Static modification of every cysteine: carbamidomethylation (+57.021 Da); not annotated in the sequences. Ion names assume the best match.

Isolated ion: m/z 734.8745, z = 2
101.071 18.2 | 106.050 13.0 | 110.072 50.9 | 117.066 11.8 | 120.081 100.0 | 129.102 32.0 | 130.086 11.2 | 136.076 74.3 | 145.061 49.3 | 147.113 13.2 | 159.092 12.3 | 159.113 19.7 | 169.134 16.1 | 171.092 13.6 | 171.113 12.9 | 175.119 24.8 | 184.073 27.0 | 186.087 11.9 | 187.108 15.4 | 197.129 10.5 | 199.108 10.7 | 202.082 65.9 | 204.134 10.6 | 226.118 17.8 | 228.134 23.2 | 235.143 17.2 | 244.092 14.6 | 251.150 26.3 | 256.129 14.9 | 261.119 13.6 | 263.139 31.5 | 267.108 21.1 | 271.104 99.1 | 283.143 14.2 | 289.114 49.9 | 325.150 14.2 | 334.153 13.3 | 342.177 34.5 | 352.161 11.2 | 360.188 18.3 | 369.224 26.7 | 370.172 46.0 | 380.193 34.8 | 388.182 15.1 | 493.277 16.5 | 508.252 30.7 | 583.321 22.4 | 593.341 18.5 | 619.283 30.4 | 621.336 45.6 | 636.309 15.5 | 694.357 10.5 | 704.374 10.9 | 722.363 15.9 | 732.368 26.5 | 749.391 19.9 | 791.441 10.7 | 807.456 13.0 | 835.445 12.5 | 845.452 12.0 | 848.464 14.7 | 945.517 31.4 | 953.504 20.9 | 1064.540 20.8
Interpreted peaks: 106.050 y(1) +S; 583.321 y(6); 953.504 y(10); 145.061 b(2) +SG; 202.082 b(3) +G; 289.114 b(4) +S; 388.182 b(5) +V; 694.357 y(7)-H2O; 1064.540 y(11)-NH3; 184.073 b(3)-H2O; 271.104 b(4)-H2O; 370.172 b(5)-H2O; 117.066 a(2); 261.119 a(4); 360.188 a(5); 228.134 int. LGG; 380.193 int. IEH; 493.277 int. IEHL; 101.071 Q immonium; 110.072 H immonium
Best hit: SGGSVQGAIEHLLGGS
Confidence: highly likely
Monoisotopic mass: 1467.7318 Da; Share of listed intensity explained: 40%; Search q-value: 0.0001; Source protein: Deubiquitination-protection protein dph1 (NCU03028, Q7SGY8)

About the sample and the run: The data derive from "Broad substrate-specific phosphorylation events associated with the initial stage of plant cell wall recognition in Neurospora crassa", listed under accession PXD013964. The sample comes from Neurospora crassa. Sample details: strain: FGSC 2489; genotype: wild type; medium: Vogel's salts, pre-grown on 2% sucrose; treatment: glucomannodextrins; dose: 2 mM; time: 2 minute. The proteins underwent trypsin digestion. Data acquired on Q Exactive.